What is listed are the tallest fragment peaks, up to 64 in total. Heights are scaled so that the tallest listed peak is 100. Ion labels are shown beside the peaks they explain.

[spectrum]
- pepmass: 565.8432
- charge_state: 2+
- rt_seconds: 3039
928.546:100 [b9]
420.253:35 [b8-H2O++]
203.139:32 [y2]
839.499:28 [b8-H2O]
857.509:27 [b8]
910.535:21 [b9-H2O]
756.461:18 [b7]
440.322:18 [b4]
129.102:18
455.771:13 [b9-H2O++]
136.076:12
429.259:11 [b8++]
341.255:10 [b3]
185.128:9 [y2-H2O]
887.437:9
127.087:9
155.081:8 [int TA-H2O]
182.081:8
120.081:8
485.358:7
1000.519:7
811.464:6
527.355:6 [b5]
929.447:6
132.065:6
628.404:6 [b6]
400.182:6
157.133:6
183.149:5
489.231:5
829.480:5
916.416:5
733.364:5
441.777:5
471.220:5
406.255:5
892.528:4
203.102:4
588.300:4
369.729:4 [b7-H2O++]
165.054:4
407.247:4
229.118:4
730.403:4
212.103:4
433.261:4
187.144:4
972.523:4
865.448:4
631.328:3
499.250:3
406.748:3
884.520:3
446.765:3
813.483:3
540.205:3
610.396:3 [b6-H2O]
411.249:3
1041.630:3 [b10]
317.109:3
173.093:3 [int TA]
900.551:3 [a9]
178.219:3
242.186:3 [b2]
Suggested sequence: KLVVSTQTALA (0.99)
Mods: none
Calculated monoisotopic mass: 1129.6707 Da
Matched intensity: 62%
Bond coverage: 9 of 10
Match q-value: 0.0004
Protein: Albumin (ALB, P02769)
Protein positions: 597-607
Precursor neutral mass: 1129.672 Da
Order taken from the database: K1-L2

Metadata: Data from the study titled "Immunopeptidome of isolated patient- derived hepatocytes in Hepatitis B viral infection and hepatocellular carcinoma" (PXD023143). The specimen is from Homo sapiens. The sample: extract: HLA-I bound peptides (immunoprecipitation). The peptides were not produced by a protease digestion step. Acquisition details: instrument Orbitrap Fusion Lumos, fragmentation HCD.